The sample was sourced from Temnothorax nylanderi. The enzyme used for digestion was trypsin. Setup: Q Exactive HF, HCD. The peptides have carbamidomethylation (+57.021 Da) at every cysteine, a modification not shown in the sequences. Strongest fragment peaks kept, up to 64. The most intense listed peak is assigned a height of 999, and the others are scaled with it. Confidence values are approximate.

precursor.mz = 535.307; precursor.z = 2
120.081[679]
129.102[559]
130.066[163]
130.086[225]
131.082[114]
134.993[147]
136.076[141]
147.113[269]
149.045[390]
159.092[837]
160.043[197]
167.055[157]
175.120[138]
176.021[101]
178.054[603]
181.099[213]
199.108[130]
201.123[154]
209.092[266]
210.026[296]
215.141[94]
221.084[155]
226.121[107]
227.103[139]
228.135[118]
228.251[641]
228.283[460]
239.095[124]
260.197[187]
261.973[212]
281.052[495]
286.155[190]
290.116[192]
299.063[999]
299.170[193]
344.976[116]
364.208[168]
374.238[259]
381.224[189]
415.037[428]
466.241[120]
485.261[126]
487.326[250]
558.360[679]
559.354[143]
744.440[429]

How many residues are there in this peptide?
9 residues in total.

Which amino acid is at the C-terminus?
K = lysine.

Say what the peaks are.
159.092  imm. W
558.360  y5
129.102  y1-H2O
744.440  y6
147.113  y1
209.092  b2-H2O
374.238  y3
487.326  y4
130.086  y1-NH3
299.170  int(ALN)
260.197  y2
364.208  y6-NH3²⁺
227.103  b2
199.108  a2

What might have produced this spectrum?
EPVWALNIK
Confidence: confident, 99%
Other possibilities: none

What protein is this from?
Uncharacterized protein LOC112456908 (LOC112456908, A0A6J1PZZ7, Temnothorax curvispinosus), residues 148 to 156; the same sequence is also encoded elsewhere (other genes: 2).

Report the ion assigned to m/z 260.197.
The m/z 260.197 peak is y2, meaning the last 2 residues (IK), charge 1+.

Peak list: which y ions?
y1, y2, y3, y4, y5 and y6.

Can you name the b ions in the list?
b2.